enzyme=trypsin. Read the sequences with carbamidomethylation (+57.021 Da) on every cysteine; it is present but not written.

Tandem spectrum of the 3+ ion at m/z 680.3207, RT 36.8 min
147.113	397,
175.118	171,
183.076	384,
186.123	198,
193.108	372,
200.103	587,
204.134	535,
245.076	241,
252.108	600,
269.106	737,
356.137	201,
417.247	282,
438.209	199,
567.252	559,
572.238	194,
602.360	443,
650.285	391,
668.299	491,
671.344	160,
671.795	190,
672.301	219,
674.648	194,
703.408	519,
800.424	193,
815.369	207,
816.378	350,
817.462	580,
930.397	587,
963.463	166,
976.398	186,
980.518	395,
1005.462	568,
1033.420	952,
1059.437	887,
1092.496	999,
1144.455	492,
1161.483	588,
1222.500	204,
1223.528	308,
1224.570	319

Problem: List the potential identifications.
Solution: HNSVETFDEYNTGKNVGK (prob. 0.99)

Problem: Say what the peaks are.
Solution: 147.113: y1+, 204.134: y2+, 417.247: y4+, 602.360: y6+, 703.408: y7+, 980.518: y9+, 252.108: b2+, 438.209: b4+, 567.252: b5+, 668.299: b6+, 815.369: b7+, 930.397: b8+, 1059.437: b9+, 1222.500: b10+, 186.123: y2-H2O+, 800.424: y8-NH3+, 650.285: b6-H2O+, 674.648: p-NH3+++, 245.076: internal DE

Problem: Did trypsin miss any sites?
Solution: After K14; 1 in total.